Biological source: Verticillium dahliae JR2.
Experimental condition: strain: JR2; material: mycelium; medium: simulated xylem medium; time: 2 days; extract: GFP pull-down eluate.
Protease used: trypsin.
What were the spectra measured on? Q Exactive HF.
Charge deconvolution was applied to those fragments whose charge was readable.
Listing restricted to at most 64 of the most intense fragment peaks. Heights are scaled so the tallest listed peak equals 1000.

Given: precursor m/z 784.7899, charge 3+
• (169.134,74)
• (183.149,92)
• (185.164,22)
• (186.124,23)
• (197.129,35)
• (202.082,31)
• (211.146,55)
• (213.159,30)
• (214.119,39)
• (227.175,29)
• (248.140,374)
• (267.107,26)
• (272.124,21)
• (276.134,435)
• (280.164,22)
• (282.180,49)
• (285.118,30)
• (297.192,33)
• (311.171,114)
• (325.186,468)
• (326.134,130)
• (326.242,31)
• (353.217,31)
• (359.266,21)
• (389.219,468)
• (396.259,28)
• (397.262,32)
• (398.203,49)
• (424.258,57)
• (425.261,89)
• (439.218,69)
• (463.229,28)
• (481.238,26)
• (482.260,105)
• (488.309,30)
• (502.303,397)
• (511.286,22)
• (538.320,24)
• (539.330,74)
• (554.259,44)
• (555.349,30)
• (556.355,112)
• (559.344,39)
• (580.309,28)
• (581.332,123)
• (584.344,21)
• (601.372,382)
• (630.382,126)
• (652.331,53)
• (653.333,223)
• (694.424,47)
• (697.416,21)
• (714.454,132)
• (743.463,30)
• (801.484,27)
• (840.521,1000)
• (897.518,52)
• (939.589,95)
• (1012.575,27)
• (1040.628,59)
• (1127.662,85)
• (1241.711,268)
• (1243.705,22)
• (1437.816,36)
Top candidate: (cam)-AFILVISNPVNSTVPIAAEVLK
Match probability: 0.75
Neutral mass: 2351.348 Da
Fragment matches: 359.266 y3, 488.309 y4, 559.344 y5, 630.382 y6, 743.463 y7, 840.521 y8, 939.589 y9, 1040.628 y10, 1127.662 y11, 1241.711 y12, 1437.816 y14, 276.134 b2, 389.219 b3, 502.303 b4, 601.372 b5, 714.454 b6, 801.484 b7, 1012.575 b9, 897.518 b8-H2O, 248.140 a2, 169.134 int. PV-CO, 183.149 int. PI-CO, 185.164 int. LV-CO, 186.124 int. VN-CO, 197.129 int. PV, 202.082 int. SN, 211.146 int. PI, 213.159 int. LV, 214.119 int. VN, 227.175 int. IL, 272.124 int. AAE, 282.180 int. PIA, 311.171 int. NPV, 326.242 int. ILV, 353.217 int. PIAA, 398.203 int. SNPV, 482.260 int. PIAAE, 581.332 int. PIAAEV